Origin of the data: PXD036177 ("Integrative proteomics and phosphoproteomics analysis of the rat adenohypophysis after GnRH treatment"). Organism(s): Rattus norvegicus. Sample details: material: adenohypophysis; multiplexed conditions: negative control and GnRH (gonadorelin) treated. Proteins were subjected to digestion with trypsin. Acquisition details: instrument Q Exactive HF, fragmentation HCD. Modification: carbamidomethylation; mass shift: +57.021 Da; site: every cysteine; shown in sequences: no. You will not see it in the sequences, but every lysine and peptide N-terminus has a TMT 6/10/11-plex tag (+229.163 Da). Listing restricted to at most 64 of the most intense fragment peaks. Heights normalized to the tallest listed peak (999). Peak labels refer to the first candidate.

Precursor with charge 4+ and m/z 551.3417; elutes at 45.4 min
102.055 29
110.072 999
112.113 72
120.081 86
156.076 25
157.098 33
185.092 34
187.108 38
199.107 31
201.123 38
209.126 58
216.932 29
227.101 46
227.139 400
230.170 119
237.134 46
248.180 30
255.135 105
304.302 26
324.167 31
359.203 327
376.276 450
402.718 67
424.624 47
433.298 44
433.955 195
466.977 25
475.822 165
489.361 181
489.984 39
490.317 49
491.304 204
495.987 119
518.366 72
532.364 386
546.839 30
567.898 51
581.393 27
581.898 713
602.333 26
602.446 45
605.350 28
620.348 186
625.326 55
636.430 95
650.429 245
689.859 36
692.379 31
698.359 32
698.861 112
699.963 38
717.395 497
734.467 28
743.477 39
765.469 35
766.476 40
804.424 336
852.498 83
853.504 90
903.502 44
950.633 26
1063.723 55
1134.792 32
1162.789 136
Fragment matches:
376.276  y1 +K
491.304  y2 +D
620.348  y3 +E
717.395  y4 +P
359.203  y4(2+)
804.424  y5 +S
402.718  y5(2+)
903.502  y6 +V
950.633  b6
475.822  b6(2+)
1063.723  b7 +L
532.364  b7(2+)
1162.789  b8 +V
581.898  b8(2+)
650.429  b9(2+) +H
433.955  b9(3+)
699.963  b10(2+) +V
466.977  b10(3+)
743.477  b11(2+) +S
495.987  b11(3+)
602.333  y3-18
734.467  b11-18(2+)
1134.792  a8
546.839  prec-18(4+)
157.098  internal-SP-28
185.092  internal-SP
187.108  internal-VS
199.107  internal-PE-28
227.101  internal-PE
237.134  internal-VH
324.167  internal-HVS
102.055  E immonium
110.072  H immonium
230.170  whole tag
Putative peptide: RPLILQLVHVSPEDK [0.99]
PTMs: only the fixed ones | Elemental formula: C95[13C]8H174N24[15N]2O26 | Calculated monoisotopic mass: 2201.3302 Da | Precursor error: +3.4 ppm | Matched intensity: 74% | Backbone bonds with an ion: 9 of 14 | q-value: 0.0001 | Species: Rattus norvegicus | Measured neutral mass: 2201.338 Da | Order not fixed by the main ion series: R1-Q6